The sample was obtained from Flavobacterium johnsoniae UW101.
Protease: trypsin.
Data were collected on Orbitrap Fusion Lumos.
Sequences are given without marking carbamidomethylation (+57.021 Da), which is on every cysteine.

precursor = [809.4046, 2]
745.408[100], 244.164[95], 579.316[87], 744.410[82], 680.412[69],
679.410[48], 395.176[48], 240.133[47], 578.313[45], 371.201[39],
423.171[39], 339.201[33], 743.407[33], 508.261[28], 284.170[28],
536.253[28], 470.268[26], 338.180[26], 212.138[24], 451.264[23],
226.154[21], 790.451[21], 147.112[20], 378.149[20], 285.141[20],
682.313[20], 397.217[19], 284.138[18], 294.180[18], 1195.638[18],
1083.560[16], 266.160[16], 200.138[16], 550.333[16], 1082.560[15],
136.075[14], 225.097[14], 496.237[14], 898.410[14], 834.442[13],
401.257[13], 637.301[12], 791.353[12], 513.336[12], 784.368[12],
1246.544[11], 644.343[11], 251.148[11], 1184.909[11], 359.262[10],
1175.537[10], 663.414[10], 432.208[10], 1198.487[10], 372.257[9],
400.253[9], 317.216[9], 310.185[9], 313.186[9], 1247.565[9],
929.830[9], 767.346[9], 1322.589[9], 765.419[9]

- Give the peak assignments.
  147.11 y1 | 244.16 y2 | 372.26 y3 | 834.44 y7 | 1082.56 y9 | 1195.64 y10 | 423.17 b4 | 536.25 b5 | 637.30 b6 | 784.37 b7 | 898.41 b8 | 1246.54 b11 | 226.15 y2-H2O | 767.35 b7-NH3 | 395.18 a4 | 508.26 a5 | 136.08 imm. Y | 1083.56 y9 M+1

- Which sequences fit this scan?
    GNNHLTFNYNAKPK (99%)

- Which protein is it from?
  Aminopeptidase N (Fjoh_2928, A5FFR3), residues 92 to 105.